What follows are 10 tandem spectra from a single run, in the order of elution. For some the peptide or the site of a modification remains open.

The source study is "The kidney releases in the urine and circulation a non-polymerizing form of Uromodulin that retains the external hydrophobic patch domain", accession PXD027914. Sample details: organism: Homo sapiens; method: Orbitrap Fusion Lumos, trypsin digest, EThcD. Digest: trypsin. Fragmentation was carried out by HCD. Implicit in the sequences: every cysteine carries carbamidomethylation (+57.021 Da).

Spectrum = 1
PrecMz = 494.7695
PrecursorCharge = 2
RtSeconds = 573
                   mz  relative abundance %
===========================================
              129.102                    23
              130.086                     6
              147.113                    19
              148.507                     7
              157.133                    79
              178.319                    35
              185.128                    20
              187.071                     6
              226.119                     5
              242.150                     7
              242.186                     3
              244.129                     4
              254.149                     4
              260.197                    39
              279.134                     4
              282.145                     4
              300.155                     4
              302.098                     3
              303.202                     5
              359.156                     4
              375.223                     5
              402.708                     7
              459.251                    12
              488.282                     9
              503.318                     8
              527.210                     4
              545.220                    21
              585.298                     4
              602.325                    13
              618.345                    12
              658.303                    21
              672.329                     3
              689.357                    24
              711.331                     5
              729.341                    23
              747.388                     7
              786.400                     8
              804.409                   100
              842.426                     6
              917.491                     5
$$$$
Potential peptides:
1) ALGEDKDLK: 99%
Formula: C42H73N11O16
Theoretical neutral mass: 987.5237 Da
Precursor error: +0.8 ppm
Intensity explained: 72%
Backbone bonds with an ion: 8 of 8
Matched peaks: 804.41 [y7], 157.13 [a2], 260.20 [y2], 129.10 [y1-18], 729.34 [b7], 185.13 [b2], 147.11 [y1], 459.25 [y8(2+)], 618.35 [y5], 786.40 [y7-18], 503.32 [y4], 402.71 [y7(2+)], 747.39 [y6], 242.15 [b3], 187.07 [int. GE], 130.09 [y1-17], 842.43 [b8], 375.22 [y3], 711.33 [b7-18], 917.49 [y8], 359.16 [int. DKD], 244.13 [int. DK], 282.15 [int. LGE-18], 300.16 [int. LGE], 242.19 [y2-18], 302.10 [int. GED]

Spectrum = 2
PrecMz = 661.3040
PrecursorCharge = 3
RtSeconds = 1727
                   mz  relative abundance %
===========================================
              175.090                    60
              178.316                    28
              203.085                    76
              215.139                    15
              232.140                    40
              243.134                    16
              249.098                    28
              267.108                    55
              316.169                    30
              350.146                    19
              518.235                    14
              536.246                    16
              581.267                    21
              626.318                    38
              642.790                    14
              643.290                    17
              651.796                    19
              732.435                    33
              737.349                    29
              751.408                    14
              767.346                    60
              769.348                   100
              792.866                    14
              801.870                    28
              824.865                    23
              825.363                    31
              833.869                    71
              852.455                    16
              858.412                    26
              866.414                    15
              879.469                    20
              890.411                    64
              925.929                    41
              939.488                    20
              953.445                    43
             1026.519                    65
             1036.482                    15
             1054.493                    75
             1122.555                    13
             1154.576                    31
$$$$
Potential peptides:
1) MALEGNDENEM[+15.9949]GTTAVRK: 75%
2) MALEGNDENEM[+15.9949]GTTAVKR: 10%
Another sequence also explains some of the peaks.
Matched peaks under the best match: 769.35 [y14(2+)], 203.09 [b2], 833.87 [y15(2+)], 890.41 [y16(2+)], 175.09 [a2], 925.93 [y17(2+)], 732.44 [y7], 825.36 [y15-17(2+)], 316.17 [b3], 737.35 [y14-64(2+)], 801.87 [y15-64(2+)], 858.41 [y16-64(2+)], 824.87 [y15-18(2+)], 879.47 [y8], 243.13 [int. LE], 215.14 [int. LE-28], 1122.56 [y10]
Likely also present: EHTSVWYADGR [z=2] - 232.14 [y2], 267.11 [b2], 581.27 [y5], 767.35 [y6], 866.41 [y7], 953.45 [y8], 1054.49 [y9]

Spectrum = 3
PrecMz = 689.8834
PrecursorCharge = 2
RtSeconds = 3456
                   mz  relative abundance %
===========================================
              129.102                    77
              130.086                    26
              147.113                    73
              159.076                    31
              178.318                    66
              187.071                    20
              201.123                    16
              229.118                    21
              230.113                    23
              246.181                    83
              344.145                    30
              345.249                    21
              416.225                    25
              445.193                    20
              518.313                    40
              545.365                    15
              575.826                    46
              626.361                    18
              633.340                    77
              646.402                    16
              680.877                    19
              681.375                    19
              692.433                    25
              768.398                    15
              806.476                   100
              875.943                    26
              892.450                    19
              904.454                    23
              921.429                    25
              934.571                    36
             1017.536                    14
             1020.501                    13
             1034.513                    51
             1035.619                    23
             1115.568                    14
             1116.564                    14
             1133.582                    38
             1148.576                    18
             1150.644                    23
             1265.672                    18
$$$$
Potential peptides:
1) IDDTKNFSLVVK: 99%
Formula: C62H103N15O20
Theoretical neutral mass: 1377.7504 Da
Precursor error: +1.4 ppm
Intensity explained: 74%
Backbone bonds with an ion: 11 of 11
Matched peaks: 806.48 [y7], 246.18 [y2], 633.34 [y11(2+)], 129.10 [y1-18], 147.11 [y1], 1034.51 [b9], 575.83 [y10(2+)], 518.31 [y9(2+)], 1133.58 [b10], 934.57 [y8], 344.15 [b3], 130.09 [y1-17], 921.43 [b8], 692.43 [y6], 1035.62 [y9], 1150.64 [y10], 229.12 [b2], 345.25 [y3], 445.19 [b4], 681.38 [precursor-17(2+)], 680.88 [precursor-18(2+)], 1265.67 [y11], 201.12 [a2], 545.37 [y5], 1116.56 [b10-17], 1115.57 [b10-18]

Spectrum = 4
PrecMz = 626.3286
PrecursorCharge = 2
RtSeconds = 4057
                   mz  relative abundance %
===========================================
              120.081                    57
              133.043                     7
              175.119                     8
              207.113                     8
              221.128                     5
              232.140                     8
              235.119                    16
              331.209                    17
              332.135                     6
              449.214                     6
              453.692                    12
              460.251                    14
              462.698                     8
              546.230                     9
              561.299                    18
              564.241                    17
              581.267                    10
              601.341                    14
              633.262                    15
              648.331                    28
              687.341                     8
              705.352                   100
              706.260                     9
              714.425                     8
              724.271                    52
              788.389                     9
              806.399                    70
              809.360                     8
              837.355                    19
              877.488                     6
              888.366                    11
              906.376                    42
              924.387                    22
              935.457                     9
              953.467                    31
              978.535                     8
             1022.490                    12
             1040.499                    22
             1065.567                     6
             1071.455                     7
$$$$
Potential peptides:
1) WSTYIGQGAIR: 90%
Formula: C57H86N16O16
Theoretical neutral mass: 1250.6408 Da
Precursor error: +1.5 ppm
Intensity explained: 7%
Backbone bonds with an ion: 6 of 10
Matched peaks: 601.34 [y6], 714.43 [y7], 978.54 [y9], 175.12 [y1], 1065.57 [y10], 877.49 [y8]

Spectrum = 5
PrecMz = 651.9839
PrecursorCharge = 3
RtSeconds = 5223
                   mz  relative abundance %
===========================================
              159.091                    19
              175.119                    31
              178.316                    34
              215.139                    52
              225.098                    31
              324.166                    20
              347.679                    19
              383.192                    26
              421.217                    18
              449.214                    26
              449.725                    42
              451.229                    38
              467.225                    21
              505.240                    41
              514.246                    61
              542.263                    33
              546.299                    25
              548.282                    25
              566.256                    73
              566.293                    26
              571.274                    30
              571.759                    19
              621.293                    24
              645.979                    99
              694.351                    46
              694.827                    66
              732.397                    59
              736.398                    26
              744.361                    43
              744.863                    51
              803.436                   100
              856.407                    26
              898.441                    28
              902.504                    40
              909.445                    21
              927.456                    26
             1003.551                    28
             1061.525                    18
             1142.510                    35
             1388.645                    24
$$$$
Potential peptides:
1) ELSHVFVDEGFKDFER: 99%
Formula: C89H128N22O28
Theoretical neutral mass: 1952.9268 Da
Precursor error: +1.5 ppm
Intensity explained: 74%
Backbone bonds with an ion: 13 of 15
Matched peaks: 645.98 [precursor-18(3+)], 566.26 [y4], 694.83 [y11(2+)], 514.25 [y8(2+)], 215.14 [a2], 744.86 [y12(2+)+i], 694.35 [y5], 744.36 [y12(2+)], 449.73 [y7(2+)], 505.24 [y8-18(2+)], 451.23 [y3], 1142.51 [y9], 542.26 [y13(3+)], 225.10 [int. SH], 175.12 [y1], 571.27 [y14(3+)], 898.44 [y7], 449.21 [b4-18], 566.29 [b5], 856.41 [y14(2+)], 927.46 [b8], 548.28 [b5-18], 621.29 [y10(2+)], 1388.65 [y11], 909.45 [b8-18], 467.23 [b4], 324.17 [int. SHV], 571.76 [y9(2+)], 347.68 [y5(2+)], 421.22 [y6(2+)]

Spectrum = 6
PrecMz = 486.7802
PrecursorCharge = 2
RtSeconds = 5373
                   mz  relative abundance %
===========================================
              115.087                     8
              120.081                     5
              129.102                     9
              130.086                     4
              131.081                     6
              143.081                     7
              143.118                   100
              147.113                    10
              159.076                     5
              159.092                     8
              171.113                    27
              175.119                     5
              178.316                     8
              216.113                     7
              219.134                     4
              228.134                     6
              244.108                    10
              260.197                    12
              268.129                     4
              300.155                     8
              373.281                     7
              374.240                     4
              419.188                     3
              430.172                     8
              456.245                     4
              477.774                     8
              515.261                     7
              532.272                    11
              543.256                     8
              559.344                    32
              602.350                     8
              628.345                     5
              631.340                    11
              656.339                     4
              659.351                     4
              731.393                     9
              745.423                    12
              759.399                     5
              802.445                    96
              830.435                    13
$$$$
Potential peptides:
1) GIGWGEILK: 99%
Formula: C46H73N11O12
Theoretical neutral mass: 971.5440 Da
Precursor error: +1.9 ppm
Intensity explained: 71%
Backbone bonds with an ion: 6 of 8
Matched peaks: 143.12 [a2], 802.45 [y7], 559.34 [y5], 171.11 [b2], 745.42 [y6], 260.20 [y2], 147.11 [y1], 244.11 [int. GW], 129.10 [y1-18], 430.17 [int. GWGE], 159.09 [imm. W], 300.16 [int. GEI], 477.77 [precursor-18(2+)], 216.11 [int. GW-28], 373.28 [y3], 228.13 [b3], 130.09 [y1-17]

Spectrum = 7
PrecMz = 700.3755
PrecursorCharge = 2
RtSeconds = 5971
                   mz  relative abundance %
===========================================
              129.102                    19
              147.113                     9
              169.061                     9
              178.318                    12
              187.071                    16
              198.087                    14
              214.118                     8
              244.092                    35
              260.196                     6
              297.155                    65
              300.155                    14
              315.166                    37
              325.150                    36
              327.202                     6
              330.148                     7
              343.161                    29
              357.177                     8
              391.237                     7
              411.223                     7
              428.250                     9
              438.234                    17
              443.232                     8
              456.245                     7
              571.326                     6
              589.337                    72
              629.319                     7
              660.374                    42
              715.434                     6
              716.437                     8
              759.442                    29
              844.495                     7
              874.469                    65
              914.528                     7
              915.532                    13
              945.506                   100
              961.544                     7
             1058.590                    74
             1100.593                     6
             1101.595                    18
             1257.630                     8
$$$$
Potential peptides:
1) GELGEAQAVLDAVK: 90%
Formula: C60H102N16O22
Theoretical neutral mass: 1398.7355 Da
Precursor error: +0.7 ppm
Intensity explained: 11%
Backbone bonds with an ion: 6 of 13
Matched peaks: 129.10 [y1-18], 187.07 [b2], 300.16 [b3], 147.11 [y1], 169.06 [b2-18], 357.18 [b4], 914.53 [y9], 715.43 [y7], 1100.59 [y11]
Likely also present: EGGVLADVAPTMLK [z=2] - 244.09 [b3], 260.20 [y2], 343.16 [b4], 391.24 [y3], 456.25 [b5], 589.34 [y5], 660.37 [y6], 759.44 [y7], 874.47 [y8], 945.51 [y9], 1058.59 [y10]

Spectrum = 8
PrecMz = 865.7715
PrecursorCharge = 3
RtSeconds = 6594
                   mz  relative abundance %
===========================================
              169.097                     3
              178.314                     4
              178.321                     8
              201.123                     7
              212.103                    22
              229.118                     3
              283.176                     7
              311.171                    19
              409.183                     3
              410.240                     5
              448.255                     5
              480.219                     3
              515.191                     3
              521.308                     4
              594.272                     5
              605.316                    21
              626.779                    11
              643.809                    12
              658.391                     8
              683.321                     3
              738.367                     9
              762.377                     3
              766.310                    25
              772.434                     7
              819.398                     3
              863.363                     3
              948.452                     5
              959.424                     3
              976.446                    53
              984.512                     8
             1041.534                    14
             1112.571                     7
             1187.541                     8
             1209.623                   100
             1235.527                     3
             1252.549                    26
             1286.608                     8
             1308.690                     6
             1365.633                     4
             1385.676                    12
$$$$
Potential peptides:
1) AEHAANGDPLPNVVPAGPDNPLGPFK with an M+1 precursor: 90%
Formula: C116H176N32O36
Theoretical neutral mass: 2593.2925 Da
Intensity explained: 79%
Backbone bonds with an ion: 14 of 25
Matched peaks: 1209.62 [y12], 976.45 [b10], 766.31 [b8], 212.10 [int. PN], 605.32 [y12(2+)], 311.17 [int. PNV], 1041.53 [y10], 643.81 [b13(2+)], 1385.68 [b14], 658.39 [y6], 1286.61 [b13], 984.51 [y9], 1187.54 [b12], 1112.57 [y11], 772.43 [y7], 1308.69 [y13], 410.24 [int. PNVV], 948.45 [a10], 448.26 [y4], 521.31 [int. PLPNV], 863.36 [b9], 409.18 [b4], 959.42 [b10-17], 480.22 [b5], 169.10 [int. PA]

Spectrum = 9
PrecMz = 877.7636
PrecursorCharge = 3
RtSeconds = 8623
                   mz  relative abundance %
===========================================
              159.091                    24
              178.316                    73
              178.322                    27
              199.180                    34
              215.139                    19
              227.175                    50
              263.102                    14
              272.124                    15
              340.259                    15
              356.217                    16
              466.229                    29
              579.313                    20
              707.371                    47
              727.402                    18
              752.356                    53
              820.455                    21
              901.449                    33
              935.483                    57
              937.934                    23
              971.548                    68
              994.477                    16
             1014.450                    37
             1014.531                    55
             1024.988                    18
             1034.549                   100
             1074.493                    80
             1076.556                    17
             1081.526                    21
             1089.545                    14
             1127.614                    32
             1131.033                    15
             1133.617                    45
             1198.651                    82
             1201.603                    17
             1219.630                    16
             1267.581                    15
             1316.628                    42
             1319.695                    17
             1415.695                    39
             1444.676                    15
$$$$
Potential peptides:
1) FDPKDPNAEPSNWVVDIGAIGFDK: 90%
Formula: C120H175N29O38
Theoretical neutral mass: 2630.2653 Da
Precursor error: +1.4 ppm
Intensity explained: 30%
Backbone bonds with an ion: 10 of 23
Matched peaks: 1034.55 [y10], 935.48 [y9], 707.37 [y7], 1133.62 [y11], 1014.45 [b9], 466.23 [y4], 159.09 [imm. W], 820.46 [y8], 579.31 [y5], 1319.70 [y12], 263.10 [b2]

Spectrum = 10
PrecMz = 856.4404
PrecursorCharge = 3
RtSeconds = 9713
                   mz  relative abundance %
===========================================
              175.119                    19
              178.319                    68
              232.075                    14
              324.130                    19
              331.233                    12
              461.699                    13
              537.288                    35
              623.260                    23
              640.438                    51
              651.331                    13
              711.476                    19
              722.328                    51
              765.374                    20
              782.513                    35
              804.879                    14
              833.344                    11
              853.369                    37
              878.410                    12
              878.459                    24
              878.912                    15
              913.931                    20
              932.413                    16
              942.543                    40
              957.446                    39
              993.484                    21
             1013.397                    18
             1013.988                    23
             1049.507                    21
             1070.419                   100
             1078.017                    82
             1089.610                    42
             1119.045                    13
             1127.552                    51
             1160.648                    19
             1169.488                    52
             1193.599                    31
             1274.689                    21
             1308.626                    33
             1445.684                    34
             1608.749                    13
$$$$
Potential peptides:
1) CAEGSTVAGVFTLNAFCAAPVILAK: 90%
Formula: C114H183N29O34S2
Theoretical neutral mass: 2566.2924 Da
Precursor error: +2.7 ppm
Intensity explained: 24%
Backbone bonds with an ion: 11 of 24
Matched peaks: 640.44 [y6], 1089.61 [y10], 942.54 [y9], 782.51 [y8], 1274.69 [y12], 1160.65 [y11], 711.48 [y7], 932.41 [b10], 232.08 [b2], 331.23 [y3], 833.34 [b9]
Likely also present: DAHPMAVMCGVVGALSAFYHDSLDINNPQHR [z=4] - 175.12 [y1], 324.13 [b3], 537.29 [y4], 623.26 [b6], 651.33 [y5], 722.33 [b7], 765.37 [y6], 853.37 [b8], 878.46 [y7], 993.48 [y8], 1013.40 [b9], 1070.42 [b10], 1169.49 [b11], 1193.60 [y10], 1308.63 [y11], 1445.68 [y12], 1608.75 [y13]